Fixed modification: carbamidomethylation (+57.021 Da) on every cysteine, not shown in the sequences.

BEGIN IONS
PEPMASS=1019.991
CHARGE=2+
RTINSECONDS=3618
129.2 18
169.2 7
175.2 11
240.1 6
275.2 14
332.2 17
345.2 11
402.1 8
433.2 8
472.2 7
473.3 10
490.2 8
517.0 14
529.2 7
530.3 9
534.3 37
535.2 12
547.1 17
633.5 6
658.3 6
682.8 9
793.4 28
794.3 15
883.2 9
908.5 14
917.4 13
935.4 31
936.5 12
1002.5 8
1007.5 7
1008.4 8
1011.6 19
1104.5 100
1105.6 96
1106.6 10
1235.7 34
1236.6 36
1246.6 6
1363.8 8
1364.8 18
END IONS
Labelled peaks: y(1) 175.2; b(2) 275.2; b(3) 332.2; b(4) 433.2; b(5)-H2O 472.2; b(5) 490.2; b(10)(2+) 517.0; b(6)-H2O 529.2; b(6)-NH3 530.3; y(4) 534.3; y(4) isotope 535.2; b(6) 547.1; y(5) 633.5; b(7)-H2O 658.3; y(11)(2+) 682.8; y(6) 793.4; y(6) isotope 794.3; y(16)(2+) 883.2; y(7) 908.5; b(9)-H2O 917.4; b(9) 935.4; b(9) isotope 936.5; y(8) 1007.5; y(9) 1104.5; y(10) 1235.7; b(12) 1246.6; y(11) 1363.8
Peptide call: (+27.99)-FVGTGGEKMPVDCVPVYR [medium]
Measured neutral mass: 2037.967 Da

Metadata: Sample: Sus scrofa domesticus. The peptides come from proteins digested with trypsin. Fragmentation method: HCD. Fragment tolerance: 0.5 m/z.